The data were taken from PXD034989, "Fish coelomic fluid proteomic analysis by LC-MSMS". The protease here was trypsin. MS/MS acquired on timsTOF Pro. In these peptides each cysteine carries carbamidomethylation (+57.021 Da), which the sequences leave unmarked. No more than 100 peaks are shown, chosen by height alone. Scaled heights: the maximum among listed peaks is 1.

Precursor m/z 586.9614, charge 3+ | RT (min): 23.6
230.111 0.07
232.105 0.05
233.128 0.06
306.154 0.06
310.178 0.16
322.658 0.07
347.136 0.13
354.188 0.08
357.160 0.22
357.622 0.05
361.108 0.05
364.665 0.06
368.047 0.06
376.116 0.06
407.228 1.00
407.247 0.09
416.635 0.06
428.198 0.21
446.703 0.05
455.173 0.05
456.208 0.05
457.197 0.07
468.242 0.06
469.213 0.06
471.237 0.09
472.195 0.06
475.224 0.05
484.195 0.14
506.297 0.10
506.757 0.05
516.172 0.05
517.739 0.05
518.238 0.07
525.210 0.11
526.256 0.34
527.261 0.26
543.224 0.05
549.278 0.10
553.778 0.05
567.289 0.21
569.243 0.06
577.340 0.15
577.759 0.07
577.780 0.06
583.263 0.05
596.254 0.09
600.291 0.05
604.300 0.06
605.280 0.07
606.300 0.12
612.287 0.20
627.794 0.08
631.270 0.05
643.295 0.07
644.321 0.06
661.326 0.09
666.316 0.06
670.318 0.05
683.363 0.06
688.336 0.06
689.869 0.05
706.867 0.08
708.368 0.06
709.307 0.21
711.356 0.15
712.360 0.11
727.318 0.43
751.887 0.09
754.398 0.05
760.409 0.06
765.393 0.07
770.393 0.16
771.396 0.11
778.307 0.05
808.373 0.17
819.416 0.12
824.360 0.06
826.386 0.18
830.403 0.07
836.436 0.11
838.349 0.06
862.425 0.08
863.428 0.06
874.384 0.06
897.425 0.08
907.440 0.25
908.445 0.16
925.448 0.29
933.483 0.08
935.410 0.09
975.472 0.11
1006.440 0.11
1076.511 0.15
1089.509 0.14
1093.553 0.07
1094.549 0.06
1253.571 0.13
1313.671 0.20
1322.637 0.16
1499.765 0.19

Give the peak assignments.
310.18 is y2, 347.14 is b3, 357.16 is int PQM, 407.23 is y3, 428.20 is b4-H2O, 484.20 is int CSVH, 506.30 is y4, 517.74 is b9-NH3++, 526.26 is b9++, 527.26 is int PQMAV, 577.34 is y5, 583.26 is b5, 683.36 is a6, 706.87 is y12++, 708.37 is y6, 711.36 is b6, 712.36 is b6 13C, 808.37 is b7-H2O, 819.42 is y7-NH3, 826.39 is b7, 830.40 is y14++, 836.44 is y7, 933.48 is y8, 1253.57 is b11, 1313.67 is y11, 1499.77 is y13

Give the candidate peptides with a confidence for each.
VCSVHKDPQMAVPYK 99%

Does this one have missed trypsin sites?
1 missed: after K6.